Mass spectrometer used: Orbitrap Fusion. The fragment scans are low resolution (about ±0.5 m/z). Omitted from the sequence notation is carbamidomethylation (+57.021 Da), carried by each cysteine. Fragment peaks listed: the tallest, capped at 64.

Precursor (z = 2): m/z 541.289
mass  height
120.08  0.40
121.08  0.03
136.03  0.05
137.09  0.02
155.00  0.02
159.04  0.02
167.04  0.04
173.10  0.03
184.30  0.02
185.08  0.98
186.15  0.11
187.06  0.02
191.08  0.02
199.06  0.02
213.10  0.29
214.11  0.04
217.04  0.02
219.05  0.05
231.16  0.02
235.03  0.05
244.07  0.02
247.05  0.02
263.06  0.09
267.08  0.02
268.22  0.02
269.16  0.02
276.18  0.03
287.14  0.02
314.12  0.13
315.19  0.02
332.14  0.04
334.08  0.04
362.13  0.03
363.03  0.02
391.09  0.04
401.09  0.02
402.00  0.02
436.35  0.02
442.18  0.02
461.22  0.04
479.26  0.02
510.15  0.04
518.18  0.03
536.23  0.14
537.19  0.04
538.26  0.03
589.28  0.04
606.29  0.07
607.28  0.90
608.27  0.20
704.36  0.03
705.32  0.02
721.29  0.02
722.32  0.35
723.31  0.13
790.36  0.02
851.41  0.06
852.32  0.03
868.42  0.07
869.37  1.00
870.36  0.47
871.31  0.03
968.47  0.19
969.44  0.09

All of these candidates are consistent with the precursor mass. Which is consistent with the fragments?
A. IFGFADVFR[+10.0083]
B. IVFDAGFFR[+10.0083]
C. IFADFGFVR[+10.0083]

Answer: B (IVFDAGFFR[+10.0083]). The b and y ion matches total 4 for A, 11 for B and 3 for C.

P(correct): 99%
Fragment ions: immonium F 120.08; y1-H2O 167.04; y1 or a2 185.08; b2 213.10; y2-H2O 314.12; y3-H2O 461.22; y3 479.26; y4 536.23; y4 M+1 537.19; y5-H2O 589.28; y5 607.28; y5 M+1 608.27; y6-H2O 704.36; y6 722.32; y6 M+1 723.31; y7-H2O 851.41; y7 869.37; y7 M+1 870.36; y8 968.47; y8 M+1 969.44